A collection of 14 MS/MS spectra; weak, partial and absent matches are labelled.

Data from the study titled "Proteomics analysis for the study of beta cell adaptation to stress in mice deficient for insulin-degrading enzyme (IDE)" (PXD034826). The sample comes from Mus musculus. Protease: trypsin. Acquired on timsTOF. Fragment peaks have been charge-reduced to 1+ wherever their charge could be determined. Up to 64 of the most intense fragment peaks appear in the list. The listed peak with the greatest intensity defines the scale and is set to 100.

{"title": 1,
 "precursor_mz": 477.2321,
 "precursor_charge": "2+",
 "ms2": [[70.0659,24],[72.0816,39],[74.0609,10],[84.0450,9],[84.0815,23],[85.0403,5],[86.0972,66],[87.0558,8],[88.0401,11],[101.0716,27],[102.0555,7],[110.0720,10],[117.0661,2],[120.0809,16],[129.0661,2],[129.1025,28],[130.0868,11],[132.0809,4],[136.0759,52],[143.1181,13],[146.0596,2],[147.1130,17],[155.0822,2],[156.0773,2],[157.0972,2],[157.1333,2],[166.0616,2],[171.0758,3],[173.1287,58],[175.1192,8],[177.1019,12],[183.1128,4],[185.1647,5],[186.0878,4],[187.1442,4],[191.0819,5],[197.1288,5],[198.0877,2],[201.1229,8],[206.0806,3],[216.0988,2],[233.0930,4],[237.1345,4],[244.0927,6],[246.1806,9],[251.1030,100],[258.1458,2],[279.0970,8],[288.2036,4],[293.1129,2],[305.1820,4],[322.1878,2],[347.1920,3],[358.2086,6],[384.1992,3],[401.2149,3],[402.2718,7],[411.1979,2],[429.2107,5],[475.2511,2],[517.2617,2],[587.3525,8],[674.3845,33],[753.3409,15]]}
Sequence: no confident match
Observed mass: 952.450 Da

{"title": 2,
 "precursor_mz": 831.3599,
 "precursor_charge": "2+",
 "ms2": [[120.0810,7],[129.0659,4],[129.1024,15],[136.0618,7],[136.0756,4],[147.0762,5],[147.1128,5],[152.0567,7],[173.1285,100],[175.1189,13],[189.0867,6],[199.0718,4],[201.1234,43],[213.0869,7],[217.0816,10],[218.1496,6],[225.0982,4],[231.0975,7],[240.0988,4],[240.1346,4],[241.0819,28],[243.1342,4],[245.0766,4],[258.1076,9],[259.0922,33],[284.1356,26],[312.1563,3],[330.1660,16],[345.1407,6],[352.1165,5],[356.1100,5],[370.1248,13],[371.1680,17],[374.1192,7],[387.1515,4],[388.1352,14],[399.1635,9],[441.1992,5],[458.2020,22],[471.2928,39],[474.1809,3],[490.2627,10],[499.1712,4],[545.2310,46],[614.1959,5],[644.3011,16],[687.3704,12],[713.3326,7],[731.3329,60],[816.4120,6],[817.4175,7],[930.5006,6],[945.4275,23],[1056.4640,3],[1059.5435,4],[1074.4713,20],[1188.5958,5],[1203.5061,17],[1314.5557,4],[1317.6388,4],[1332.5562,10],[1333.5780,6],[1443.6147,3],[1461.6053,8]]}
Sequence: SIEEEEDVSVSSSHQ (confidence 99%)
Chemical formula: C66H104N18O32
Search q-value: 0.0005
From protein: Transport and Golgi organization protein 1 homolog (Mia3, Q8BI84)
Observed mass: 1660.705 Da
Ion assignments:
* 147.08 = y1
* 284.14 = y2
* 371.17 = y3
* 458.20 = y4
* 545.23 = y5
* 644.30 = y6
* 731.33 = y7
* 945.43 = y9
* 1074.47 = y10
* 1203.51 = y11
* 1332.56 = y12
* 1461.61 = y13
* 201.12 = b2
* 330.17 = b3
* 129.07 = y1-H2O
* 1056.46 = y10-H2O
* 1314.56 = y12-H2O
* 312.16 = b3-H2O
* 441.20 = b4-H2O
* 173.13 = a2
* 217.08 = int. ED-CO
* 225.10 = int. SH
* 231.10 = int. EE-CO
* 241.08 = int. EE-H2O
* 243.13 = int. IE
* 245.08 = int. ED
* 259.09 = int. EE
* 356.11 = int. EED-H2O
* 370.12 = int. EEE-H2O
* 374.12 = int. EED
* 388.14 = int. EEE
* 399.16 = int. SSSH

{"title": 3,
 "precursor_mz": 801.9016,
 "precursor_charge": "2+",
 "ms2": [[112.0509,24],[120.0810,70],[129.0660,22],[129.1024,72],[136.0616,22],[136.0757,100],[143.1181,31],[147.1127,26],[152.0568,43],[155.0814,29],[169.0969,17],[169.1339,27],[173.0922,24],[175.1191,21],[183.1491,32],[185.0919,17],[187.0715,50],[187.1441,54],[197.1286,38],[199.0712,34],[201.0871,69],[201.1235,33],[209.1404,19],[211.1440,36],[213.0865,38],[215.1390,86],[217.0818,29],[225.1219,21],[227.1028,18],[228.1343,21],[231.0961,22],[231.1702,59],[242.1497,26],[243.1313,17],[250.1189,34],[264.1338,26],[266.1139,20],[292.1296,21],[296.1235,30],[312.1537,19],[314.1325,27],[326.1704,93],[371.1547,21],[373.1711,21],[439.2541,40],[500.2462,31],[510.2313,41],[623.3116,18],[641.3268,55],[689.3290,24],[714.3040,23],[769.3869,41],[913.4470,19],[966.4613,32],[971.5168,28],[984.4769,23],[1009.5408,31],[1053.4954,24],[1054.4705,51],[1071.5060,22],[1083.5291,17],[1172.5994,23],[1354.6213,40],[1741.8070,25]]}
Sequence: AGEGGGVIQGSASEATLV (confidence 90%)
Chemical formula: C66H111N19O27
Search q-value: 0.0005
From protein: Aromatic-L-amino-acid decarboxylase (Ddc, O88533)
Observed mass: 1601.789 Da
Ion assignments:
* 231.17 = y2
* 129.07 = b2
* 641.33 = b8
* 769.39 = b9
* 913.45 = b11
* 984.48 = b12
* 1071.51 = b13
* 510.23 = b7-H2O
* 623.31 = b8-H2O
* 966.46 = b12-H2O
* 1053.50 = b13-H2O
* 1354.62 = b16-H2O

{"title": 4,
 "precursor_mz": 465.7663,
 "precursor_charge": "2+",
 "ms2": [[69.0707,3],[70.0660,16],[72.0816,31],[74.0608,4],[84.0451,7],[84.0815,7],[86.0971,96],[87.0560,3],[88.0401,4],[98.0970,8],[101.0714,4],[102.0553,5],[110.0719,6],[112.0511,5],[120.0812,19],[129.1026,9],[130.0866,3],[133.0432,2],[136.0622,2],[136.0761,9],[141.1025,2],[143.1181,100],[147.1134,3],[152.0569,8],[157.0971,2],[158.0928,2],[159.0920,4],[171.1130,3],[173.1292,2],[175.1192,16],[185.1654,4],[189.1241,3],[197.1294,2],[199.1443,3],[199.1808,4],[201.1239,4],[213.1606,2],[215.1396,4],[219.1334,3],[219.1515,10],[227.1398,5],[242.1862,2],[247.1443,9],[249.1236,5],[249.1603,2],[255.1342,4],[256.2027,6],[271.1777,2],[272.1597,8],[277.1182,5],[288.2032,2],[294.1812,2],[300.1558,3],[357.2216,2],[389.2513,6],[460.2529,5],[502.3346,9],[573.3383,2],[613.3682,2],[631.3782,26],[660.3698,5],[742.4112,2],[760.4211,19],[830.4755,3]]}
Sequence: [Carbamidomethyl]-LEELTLR (confidence 90%)
Chemical formula: C40H71N11O14
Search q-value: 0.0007
From protein: Hypoxia up-regulated protein 1 (Hyou1, Q9JKR6)
Observed mass: 929.518 Da
Ion assignments:
* 175.12 = y1
* 288.20 = y2
* 389.25 = y3
* 502.33 = y4
* 631.38 = y5
* 760.42 = y6
* 171.11 = b1
* 300.16 = b2
* 158.09 = y1-NH3
* 271.18 = y2-NH3
* 613.37 = y5-H2O
* 742.41 = y6-H2O
* 143.12 = a1
* 272.16 = a2
* 197.13 = int. LT-H2O
* 215.14 = int. LT
* 74.06 = Imm-T
* 84.05 = Imm-E-H2O
* 86.10 = Imm-L/I
* 102.06 = Imm-E

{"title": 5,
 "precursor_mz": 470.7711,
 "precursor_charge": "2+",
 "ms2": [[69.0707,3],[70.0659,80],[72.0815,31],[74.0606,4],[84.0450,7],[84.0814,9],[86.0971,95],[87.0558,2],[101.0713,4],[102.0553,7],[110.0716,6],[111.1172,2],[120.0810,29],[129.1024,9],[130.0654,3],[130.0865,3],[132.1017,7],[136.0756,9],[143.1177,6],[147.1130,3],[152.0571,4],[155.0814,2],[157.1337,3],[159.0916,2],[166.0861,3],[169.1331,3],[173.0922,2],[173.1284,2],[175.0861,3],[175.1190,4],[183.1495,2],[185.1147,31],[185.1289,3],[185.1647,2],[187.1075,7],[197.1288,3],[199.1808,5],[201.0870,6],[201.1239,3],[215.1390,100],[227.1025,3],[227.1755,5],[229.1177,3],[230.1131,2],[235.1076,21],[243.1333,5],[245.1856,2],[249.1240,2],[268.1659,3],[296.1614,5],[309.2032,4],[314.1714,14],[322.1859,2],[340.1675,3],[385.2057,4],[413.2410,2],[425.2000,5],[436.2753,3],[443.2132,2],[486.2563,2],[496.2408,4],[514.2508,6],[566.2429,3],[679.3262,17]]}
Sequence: EALEALVPV (confidence 95%)
Chemical formula: C43H73N9O14
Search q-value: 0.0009
From protein: Vigilin (Hdlbp, Q8VDJ3)
Observed mass: 939.528 Da
Ion assignments:
* 215.14 = y2
* 201.09 = b2
* 314.17 = b3
* 443.21 = b4
* 514.25 = b5
* 197.13 = y2-H2O
* 296.16 = b3-H2O
* 425.20 = b4-H2O
* 496.24 = b5-H2O
* 102.06 = a1
* 173.09 = a2
* 486.26 = a5
* 157.13 = int. AL-CO
* 185.13 = int. AL
* 243.13 = int. LE
* 385.21 = int. ALEA
* 413.24 = int. EALV
* 70.07 = Imm-P
* 72.08 = Imm-V
* 84.05 = Imm-E-H2O
* 86.10 = Imm-L/I

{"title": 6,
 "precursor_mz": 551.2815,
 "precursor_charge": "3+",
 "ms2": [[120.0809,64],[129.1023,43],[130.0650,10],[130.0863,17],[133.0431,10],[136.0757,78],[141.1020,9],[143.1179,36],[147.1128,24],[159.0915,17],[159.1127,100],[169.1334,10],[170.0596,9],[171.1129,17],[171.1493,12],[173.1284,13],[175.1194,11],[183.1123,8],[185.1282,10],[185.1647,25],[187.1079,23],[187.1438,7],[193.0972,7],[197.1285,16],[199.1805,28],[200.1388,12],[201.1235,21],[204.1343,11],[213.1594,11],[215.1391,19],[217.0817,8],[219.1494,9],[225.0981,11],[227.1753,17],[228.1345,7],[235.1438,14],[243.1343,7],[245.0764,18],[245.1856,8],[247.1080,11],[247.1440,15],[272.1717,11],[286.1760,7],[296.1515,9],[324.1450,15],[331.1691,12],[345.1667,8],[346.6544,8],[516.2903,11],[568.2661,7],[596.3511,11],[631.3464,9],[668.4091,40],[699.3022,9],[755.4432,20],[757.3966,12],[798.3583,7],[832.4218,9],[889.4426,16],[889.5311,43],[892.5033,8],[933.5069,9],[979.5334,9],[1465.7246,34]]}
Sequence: SVDELESHSPLSVPR (confidence 99%)
Chemical formula: C70H114N20O26
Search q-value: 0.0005
From protein: Phosphatidylinositol-3-phosphatase SAC1 (Sacm1l, Q9EP69)
Observed mass: 1650.823 Da
Ion assignments:
* 175.12 = y1
* 272.17 = y2
* 668.41 = y6
* 755.44 = y7
* 892.50 = y8
* 979.53 = y9
* 1465.72 = y13
* 187.11 = b2
* 159.11 = a2

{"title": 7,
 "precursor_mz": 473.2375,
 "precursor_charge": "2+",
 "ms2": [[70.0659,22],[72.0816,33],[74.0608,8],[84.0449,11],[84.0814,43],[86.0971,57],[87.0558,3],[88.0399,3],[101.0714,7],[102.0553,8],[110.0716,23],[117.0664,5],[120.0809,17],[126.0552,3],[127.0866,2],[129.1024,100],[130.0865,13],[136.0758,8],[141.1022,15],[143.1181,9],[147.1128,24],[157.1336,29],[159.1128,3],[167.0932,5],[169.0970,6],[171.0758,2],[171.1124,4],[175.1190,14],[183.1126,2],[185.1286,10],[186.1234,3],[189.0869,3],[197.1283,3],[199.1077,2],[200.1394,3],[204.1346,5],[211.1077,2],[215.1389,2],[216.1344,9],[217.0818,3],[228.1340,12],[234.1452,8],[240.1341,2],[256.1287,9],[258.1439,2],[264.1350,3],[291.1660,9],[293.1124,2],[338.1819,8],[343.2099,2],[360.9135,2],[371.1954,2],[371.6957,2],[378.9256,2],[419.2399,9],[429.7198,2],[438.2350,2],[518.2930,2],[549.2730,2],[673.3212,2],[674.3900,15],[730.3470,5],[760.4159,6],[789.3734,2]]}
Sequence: no confident match
Observed mass: 944.460 Da

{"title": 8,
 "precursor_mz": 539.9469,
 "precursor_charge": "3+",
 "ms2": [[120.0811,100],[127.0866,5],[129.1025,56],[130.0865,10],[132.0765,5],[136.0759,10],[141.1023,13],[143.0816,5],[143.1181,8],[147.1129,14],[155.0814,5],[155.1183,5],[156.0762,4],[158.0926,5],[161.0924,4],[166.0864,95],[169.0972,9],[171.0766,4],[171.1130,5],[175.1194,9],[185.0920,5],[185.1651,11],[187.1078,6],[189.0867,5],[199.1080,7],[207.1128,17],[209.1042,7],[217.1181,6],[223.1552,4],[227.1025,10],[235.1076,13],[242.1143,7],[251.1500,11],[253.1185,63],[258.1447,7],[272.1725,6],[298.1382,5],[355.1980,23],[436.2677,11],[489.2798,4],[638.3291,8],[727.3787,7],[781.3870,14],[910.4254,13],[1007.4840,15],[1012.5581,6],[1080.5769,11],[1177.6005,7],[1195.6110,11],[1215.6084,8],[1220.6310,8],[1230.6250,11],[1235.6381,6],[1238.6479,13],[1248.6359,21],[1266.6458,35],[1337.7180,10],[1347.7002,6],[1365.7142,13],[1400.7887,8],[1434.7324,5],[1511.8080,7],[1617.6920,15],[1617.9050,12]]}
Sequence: KVAHSDKPGSTSAVSF (confidence 90%)
Chemical formula: C70H112N20O24
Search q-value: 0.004
From protein: Vesicle-associated membrane protein-associated protein A (Vapa, Q9WV55)
Observed mass: 1616.819 Da
Ion assignments:
* 166.09 = y1
* 253.12 = y2
* 436.27 = b4
* 638.33 = b6
* 1195.61 = b12
* 1266.65 = b13
* 1365.71 = b14
* 235.11 = y2-H2O
* 141.10 = b3-H2O 2+
* 1177.60 = b12-H2O
* 1248.64 = b13-H2O
* 1347.70 = b14-H2O
* 1434.73 = b15-H2O
* 1238.65 = a13
* 1337.72 = a14
* 127.09 = int. PG-CO
* 143.12 = int. VA-CO
* 155.08 = int. PG
* 161.09 = int. ST-CO
* 169.10 = int. VS-H2O
* 171.08 = int. ST-H2O
* 171.11 = int. VA
* 187.11 = int. VS
* 189.09 = int. ST
* 209.10 = int. AH
* 242.11 = int. PGS
* 258.14 = int. SAV
* 120.08 = Imm-F

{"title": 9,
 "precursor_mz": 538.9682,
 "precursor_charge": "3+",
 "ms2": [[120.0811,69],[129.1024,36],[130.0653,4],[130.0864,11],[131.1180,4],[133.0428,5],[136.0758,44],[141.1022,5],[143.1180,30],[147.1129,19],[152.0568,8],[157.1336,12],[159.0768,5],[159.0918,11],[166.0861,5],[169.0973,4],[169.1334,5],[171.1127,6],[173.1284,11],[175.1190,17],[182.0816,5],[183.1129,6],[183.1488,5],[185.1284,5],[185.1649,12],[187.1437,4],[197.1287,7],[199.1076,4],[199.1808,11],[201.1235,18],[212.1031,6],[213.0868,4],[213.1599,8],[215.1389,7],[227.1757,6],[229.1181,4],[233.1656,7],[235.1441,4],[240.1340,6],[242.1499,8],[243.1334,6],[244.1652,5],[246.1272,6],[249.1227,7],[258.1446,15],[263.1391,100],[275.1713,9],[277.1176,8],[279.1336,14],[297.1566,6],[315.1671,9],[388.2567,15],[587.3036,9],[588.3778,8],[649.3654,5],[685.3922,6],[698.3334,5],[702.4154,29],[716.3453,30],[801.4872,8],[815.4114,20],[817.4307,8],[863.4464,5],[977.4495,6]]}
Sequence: KAMPSNSPVAALAATGK isolated at M+1 (confidence 70%)
Observed mass: 1613.883 Da (M+1 peak)
Ion assignments:
* 147.11 = y1
* 702.42 = y8
* 801.49 = y9
* 716.35 = b7
* 129.10 = y1-H2O
* 130.09 = y1-NH3
* 685.39 = y8-NH3
* 183.11 = b2-NH3
* 698.33 = b7-H2O

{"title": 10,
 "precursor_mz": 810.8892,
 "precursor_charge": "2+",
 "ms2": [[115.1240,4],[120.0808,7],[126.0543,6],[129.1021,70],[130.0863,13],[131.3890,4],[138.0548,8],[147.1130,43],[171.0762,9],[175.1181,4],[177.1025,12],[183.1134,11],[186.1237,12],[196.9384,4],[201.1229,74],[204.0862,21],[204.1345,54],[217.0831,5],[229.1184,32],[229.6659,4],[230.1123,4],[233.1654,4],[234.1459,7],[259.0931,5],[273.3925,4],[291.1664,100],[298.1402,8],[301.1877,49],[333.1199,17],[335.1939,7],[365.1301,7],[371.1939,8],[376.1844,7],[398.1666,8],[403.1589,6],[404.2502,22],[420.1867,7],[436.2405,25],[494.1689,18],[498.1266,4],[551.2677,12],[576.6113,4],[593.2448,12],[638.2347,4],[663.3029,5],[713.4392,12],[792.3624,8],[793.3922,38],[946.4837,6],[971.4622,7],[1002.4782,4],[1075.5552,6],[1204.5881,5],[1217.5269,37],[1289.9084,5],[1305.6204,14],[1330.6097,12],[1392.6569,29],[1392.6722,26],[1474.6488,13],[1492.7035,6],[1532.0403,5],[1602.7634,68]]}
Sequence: EVSTEEQREEISGK (confidence 99%)
Chemical formula: C65H109N19O29
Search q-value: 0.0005
From protein: Hypoxia up-regulated protein 1 (Hyou1, Q9JKR6)
Observed mass: 1619.764 Da
Ion assignments:
* 147.11 = y1
* 204.13 = y2
* 291.17 = y3
* 404.25 = y4
* 1204.59 = y10
* 1305.62 = y11
* 1392.66 = y12
* 229.12 = b2
* 1217.53 = b10
* 1330.61 = b11
* 129.10 = y1-H2O
* 130.09 = y1-NH3
* 186.12 = y2-H2O
* 298.14 = b3-H2O
* 201.12 = a2
* 259.09 = int. EE

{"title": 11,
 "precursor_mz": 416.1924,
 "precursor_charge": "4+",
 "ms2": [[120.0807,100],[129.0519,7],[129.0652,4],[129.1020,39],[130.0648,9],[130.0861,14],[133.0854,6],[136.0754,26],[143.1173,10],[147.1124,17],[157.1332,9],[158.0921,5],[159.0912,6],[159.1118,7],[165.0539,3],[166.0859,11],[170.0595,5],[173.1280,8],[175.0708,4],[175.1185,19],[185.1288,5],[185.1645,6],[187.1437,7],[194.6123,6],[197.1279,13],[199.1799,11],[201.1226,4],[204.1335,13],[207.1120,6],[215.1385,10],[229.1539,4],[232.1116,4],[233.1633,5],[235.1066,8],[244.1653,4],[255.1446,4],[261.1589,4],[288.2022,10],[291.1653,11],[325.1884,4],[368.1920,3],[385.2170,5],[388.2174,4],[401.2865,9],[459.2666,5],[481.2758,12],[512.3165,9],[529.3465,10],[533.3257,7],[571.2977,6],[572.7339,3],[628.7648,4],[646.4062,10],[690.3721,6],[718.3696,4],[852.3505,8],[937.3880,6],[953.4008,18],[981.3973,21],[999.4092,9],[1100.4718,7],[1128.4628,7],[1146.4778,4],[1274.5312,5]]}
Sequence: ELFSNLQEFAGPSGK with a calcium ion in place of two protons (+37.947 Da) (unlocalised) (confidence 40%)
Observed mass: 1660.740 Da
Ion assignments:
* 147.11 = y1
* 204.13 = y2
* 291.17 = y3
* 388.22 = y4
* 194.61 = y4 2+
* 999.41 = b8
* 1146.48 = b9
* 1274.53 = b11
* 129.10 = y1-H2O
* 130.09 = y1-NH3
* 981.40 = b8-H2O
* 1128.46 = b9-H2O
* 215.14 = a2
* 120.08 = Imm-F

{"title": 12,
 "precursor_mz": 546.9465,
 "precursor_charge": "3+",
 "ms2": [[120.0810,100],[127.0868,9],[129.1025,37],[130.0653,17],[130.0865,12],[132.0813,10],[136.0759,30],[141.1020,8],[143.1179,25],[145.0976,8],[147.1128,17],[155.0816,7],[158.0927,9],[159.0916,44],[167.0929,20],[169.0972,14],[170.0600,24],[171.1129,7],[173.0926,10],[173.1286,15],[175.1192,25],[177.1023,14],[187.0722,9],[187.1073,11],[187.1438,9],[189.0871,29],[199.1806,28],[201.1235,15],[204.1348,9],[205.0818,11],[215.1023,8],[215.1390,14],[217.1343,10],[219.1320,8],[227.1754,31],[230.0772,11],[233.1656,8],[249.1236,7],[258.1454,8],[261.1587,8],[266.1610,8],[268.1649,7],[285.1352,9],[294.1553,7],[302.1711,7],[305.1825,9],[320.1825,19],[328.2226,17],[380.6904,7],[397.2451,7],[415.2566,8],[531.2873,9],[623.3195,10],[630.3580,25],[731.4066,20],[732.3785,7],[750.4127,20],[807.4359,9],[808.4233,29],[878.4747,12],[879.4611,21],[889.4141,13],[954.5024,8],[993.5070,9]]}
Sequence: [Carbamidomethyl]-HVELSHEFESLVR (confidence 50%); H[Carbamidomethyl]VELSHEFESLVR (confidence 15%)
Too few site-determining ions to place the modification firmly.
Observed mass: 1637.818 Da
Ion assignments (first sequence):
* 175.12 = y1
* 302.17 = y5 2+
* 750.41 = y6
* 879.46 = y7
* 294.16 = b2
* 623.32 = b5
* 380.69 = b6 2+
* 889.41 = b7
* 158.09 = y1-NH3
* 167.09 = a1
* 266.16 = a2
* 120.08 = Imm-F

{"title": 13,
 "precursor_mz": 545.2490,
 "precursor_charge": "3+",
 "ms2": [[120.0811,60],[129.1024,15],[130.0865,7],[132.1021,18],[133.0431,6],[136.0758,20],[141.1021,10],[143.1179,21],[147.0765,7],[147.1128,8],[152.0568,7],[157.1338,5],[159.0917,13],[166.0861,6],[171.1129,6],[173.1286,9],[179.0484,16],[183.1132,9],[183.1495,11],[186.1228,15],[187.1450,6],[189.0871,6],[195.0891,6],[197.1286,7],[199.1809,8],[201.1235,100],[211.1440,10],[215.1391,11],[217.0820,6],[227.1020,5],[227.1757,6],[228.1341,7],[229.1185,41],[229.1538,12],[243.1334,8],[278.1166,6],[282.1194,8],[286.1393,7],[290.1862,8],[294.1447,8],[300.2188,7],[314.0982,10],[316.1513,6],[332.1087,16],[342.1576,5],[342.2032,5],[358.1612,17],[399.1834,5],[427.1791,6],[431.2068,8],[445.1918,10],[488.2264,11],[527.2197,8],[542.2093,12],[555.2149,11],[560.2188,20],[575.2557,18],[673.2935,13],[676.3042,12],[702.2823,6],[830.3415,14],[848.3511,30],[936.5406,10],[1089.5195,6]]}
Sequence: DLESDIIGDTSGHFQ (confidence 99%)
Chemical formula: C69H104N18O28
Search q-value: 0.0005
Observed mass: 1632.725 Da
Ion assignments:
* 147.08 = y1
* 294.14 = y2
* 431.21 = y3
* 488.23 = y4
* 575.26 = y5
* 676.30 = y6
* 848.35 = y8
* 229.12 = b2
* 358.16 = b3
* 445.19 = b4
* 560.22 = b5
* 830.34 = y8-H2O
* 427.18 = b4-H2O
* 542.21 = b5-H2O
* 201.12 = a2
* 143.12 = int. IG-CO
* 171.11 = int. IG
* 189.09 = int. TS
* 195.09 = int. GH
* 199.18 = int. II-CO
* 215.14 = int. LE-CO
* 217.08 = int. ES
* 227.18 = int. II
* 243.13 = int. LE
* 282.12 = int. SGH
* 286.14 = int. IGD
* 314.10 = int. ESD-H2O
* 316.15 = int. SDI
* 332.11 = int. ESD
* 342.16 = int. GHF
* 342.20 = int. DII
* 120.08 = Imm-F

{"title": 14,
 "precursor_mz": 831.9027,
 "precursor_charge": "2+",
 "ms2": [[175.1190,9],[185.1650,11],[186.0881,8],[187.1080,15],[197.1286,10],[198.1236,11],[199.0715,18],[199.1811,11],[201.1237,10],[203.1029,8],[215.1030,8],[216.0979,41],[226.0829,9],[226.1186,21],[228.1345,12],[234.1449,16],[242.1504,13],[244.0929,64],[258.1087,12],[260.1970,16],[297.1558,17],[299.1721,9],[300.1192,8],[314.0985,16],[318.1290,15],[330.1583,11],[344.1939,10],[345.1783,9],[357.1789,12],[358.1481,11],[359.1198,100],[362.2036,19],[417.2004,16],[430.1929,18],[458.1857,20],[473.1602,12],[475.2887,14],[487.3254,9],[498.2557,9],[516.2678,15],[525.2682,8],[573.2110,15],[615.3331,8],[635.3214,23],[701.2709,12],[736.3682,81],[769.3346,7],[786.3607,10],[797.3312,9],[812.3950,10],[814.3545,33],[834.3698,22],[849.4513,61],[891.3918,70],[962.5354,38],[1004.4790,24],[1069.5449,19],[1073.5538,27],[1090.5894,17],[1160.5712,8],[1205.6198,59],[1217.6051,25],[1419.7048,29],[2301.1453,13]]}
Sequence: [Carbamidomethyl]-GEDVDQLITC[Carbamidomethyl]IQSK (confidence 65%); GE[Carbamidomethyl]DVDQLITC[Carbamidomethyl]IQSK (confidence 5%)
Too few site-determining ions to place the modification firmly.
Observed mass: 1661.791 Da
Ion assignments (first sequence):
* 234.14 = y2
* 362.20 = y3
* 475.29 = y4
* 635.32 = y5
* 736.37 = y6
* 849.45 = y7
* 962.54 = y8
* 1090.59 = y9
* 1205.62 = y10
* 1419.70 = y12
* 244.09 = b2
* 359.12 = b3
* 458.19 = b4
* 573.21 = b5
* 701.27 = b6
* 814.35 = b7
* 344.19 = y3-H2O
* 345.18 = y3-NH3
* 1073.55 = y9-NH3
* 226.08 = b2-H2O
* 797.33 = b7-NH3
* 216.10 = a2
* 430.19 = a4
* 786.36 = a7
* 187.11 = int. DV-CO
* 215.10 = int. DV
* 242.15 = int. QL
* 357.18 = int. DQL